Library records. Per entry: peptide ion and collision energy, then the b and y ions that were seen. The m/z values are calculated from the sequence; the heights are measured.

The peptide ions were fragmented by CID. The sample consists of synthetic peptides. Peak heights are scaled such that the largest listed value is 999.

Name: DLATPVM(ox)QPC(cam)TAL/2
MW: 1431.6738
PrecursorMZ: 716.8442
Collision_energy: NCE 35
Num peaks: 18
229.118 90 b2
300.155 120 b3
304.187 20 y3
401.203 460 b4
464.217 20 y4
498.256 30 b5
561.270 370 y5
597.324 190 b6
689.329 330 y6
744.360 140 b7
836.364 200 y7
872.418 300 b8
935.432 20 y8
1032.485 999 y9
1129.502 50 b10
1133.533 170 y10
1230.549 90 b11
1301.586 20 b12

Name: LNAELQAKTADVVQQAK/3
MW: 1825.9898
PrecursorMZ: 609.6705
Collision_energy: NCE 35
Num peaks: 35
228.134 100 b2
287.171 10 y5++
299.171 40 b3
336.706 20 y6++
346.208 20 y3
394.219 10 y7++
428.214 40 b4
434.748 20 b8++
474.267 110 y4
480.261 30 y9++
485.272 30 b9++
520.790 70 b10++
541.298 30 b5
544.309 70 y10++
573.336 230 y5
578.304 80 b11++
579.828 70 y11++
627.838 40 b12++
643.857 150 y12++
669.357 40 b6
672.404 80 y6
677.372 50 b13++
700.399 340 y13++
740.394 30 b7
741.402 20 b14++
764.920 270 y14++
787.431 200 y7
800.439 999 y15++
805.431 20 b15++
840.949 60 b16++
857.460 240 y16++
858.468 120 y8
868.489 20 b8
959.516 50 y9
1040.573 10 b10

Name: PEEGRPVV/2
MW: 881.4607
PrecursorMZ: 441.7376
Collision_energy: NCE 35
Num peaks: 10
227.103 350 b2
314.207 40 y3
333.664 20 b6++
356.145 120 b3
383.198 370 b7++
527.330 260 y5
569.268 80 b5
656.373 999 y6
765.389 30 b7
785.415 270 y7

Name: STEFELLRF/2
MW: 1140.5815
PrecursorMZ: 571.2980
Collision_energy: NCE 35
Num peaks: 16
166.086 30 y1
189.087 20 b2
318.130 20 b3
322.187 190 y2
435.271 100 y3
465.198 30 b4
477.258 30 y7++
488.759 999 b8++
548.355 100 y4
594.241 30 b5
677.398 90 y5
707.325 50 b6
820.409 110 b7
824.466 130 y6
953.509 90 y7
976.510 300 b8

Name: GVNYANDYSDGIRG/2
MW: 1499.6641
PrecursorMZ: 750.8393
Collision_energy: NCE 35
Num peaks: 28
232.140 89 y2
271.140 125 b3
345.224 89 y3
402.246 143 y4
434.203 143 b4
441.701 36 y8++
498.723 18 y9++
505.241 285 b5
517.273 606 y5
534.241 89 y10++
604.305 945 y6
615.773 107 y11++
619.283 178 b6
672.794 624 y12++
713.323 500 b13++
722.329 18 y13++
734.310 410 b7
767.368 464 y7
882.395 428 y8
897.374 214 b8
984.406 250 b9
996.438 999 y9
1067.475 874 y10
1099.433 89 b10
1156.454 71 b11
1230.539 232 y11
1269.538 196 b12
1344.582 54 y12

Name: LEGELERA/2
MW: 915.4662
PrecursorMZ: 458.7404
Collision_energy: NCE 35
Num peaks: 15
243.134 440 b2
246.156 50 y2
300.155 30 b3
337.677 20 y6++
375.199 90 y3
402.198 30 y7++
414.217 230 b7++
429.198 120 b4
488.283 150 y4
542.282 50 b5
617.325 30 y5
671.325 20 b6
674.347 999 y6
803.389 70 y7
827.426 20 b7

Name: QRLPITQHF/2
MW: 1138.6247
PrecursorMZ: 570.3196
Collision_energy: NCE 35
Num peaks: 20
166.086 35 y1
248.156 24 b4++
266.629 47 y4++
285.167 129 b2
303.145 317 y2
371.698 12 y6++
398.251 71 b3
419.251 24 b7++
428.240 12 y7++
431.204 94 y3
487.780 999 b8++
495.304 94 b4
506.290 106 y8++
532.251 247 y4
608.388 176 b5
709.436 94 b6
742.388 118 y6
837.494 505 b7
855.472 82 y7
974.553 71 b8

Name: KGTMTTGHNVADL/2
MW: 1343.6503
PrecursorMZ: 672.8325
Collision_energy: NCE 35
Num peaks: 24
310.657 40 b6++
407.697 30 b8++
413.706 10 y8++
417.234 20 y4
418.212 20 b4
464.230 20 y9++
464.719 260 b9++
514.253 460 b10++
519.260 30 b5
529.750 30 y10++
531.277 20 y5
549.772 400 b11++
580.274 20 y11++
607.285 999 b12++
608.785 50 y12++
620.307 30 b6
725.358 10 y7
814.388 90 b8
826.405 20 y8
927.453 30 y9
928.431 60 b9
1027.499 40 b10
1098.536 20 b11
1216.563 40 y12